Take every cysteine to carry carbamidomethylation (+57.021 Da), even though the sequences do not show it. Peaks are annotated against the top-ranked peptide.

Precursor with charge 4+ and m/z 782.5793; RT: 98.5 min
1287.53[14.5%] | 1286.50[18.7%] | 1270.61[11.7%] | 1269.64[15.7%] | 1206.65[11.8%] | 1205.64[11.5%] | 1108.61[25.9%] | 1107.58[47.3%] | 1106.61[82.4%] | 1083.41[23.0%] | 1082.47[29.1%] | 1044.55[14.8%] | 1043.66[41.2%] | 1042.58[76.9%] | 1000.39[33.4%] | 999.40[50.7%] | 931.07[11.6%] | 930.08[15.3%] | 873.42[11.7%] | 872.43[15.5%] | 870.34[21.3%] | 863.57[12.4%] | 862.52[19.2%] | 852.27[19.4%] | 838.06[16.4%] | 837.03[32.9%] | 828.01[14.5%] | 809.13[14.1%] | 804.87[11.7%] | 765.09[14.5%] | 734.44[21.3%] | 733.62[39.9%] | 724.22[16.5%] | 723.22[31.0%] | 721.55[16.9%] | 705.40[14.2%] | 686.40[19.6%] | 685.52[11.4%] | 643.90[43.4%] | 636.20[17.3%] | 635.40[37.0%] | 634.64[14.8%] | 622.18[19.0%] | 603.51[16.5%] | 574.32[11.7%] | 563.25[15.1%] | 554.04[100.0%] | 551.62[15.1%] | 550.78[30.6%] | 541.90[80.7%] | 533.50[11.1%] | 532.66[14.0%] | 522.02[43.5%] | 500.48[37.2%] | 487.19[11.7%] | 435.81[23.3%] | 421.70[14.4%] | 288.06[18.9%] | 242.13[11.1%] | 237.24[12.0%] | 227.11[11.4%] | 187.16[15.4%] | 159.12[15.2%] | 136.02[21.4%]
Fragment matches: immonium Y = 136.02, b2-H3PO4 = 227.11, b7-H3PO4++ = 435.81, y4 = 487.19, b8-H3PO4++ = 500.48, b9-H3PO4++ = 550.78, y9++ = 554.04, y5 = 574.32, b5-H3PO4 = 622.18, b10++ or y10++ = 635.40, b11-H3PO4++ = 643.90, y12++ = 721.55, b6-H3PO4 = 723.22, b6-H3PO4 13C = 724.22, y13++ = 765.09, y15-H2O++ = 828.01, y15++ = 837.03, y7 = 862.52, y7 13C = 863.57, b7-H3PO4 or b16-H2O++ = 870.34, y16++ = 872.43, y17++ or b17++ = 930.08, b8-H3PO4 = 999.40, b8-H3PO4 13C = 1000.39, y9 = 1106.61, y9 13C = 1107.58, y10 = 1269.64, y10 13C = 1270.61, b11-H3PO4 = 1286.50, b11-H3PO4 13C = 1287.53
Peptide: [+42.0106]-S[+79.9663]DEEHTFETADAGSSATYPM[+15.9949]QCSALRK
Confidence: 60%
Other contenders: [+42.0106]-SDEEHT[+79.9663]FETADAGSSATYPM[+15.9949]QCSALRK (30%); [+42.0106]-SDEEHTFET[+79.9663]ADAGSSATYPM[+15.9949]QCSALRK (5%)
The doubt is over which residue is modified.
Source protein: Eukaryotic translation initiation factor 5A-1 (HYP2, P23301) | Protein positions: 2-28 | Protein's organism: Saccharomyces cerevisiae | Observed mass: 3126.288 Da

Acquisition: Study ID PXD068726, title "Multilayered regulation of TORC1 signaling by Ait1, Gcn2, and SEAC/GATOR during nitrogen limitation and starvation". Sample from Saccharomyces cerevisiae. Proteins reduced/alkylated (TCEP, iodoacetamide), digested with LysC then trypsin, C18 desalted, phosphopeptides enriched with Ti(IV)-IMAC (flow-through kept for total protein); label-free LC-MS/MS on Orbitrap Fusion Lumos. The proteins underwent trypsin digestion. What were the spectra measured on? Orbitrap Fusion Lumos. Fragment tolerance: 0.5 m/z.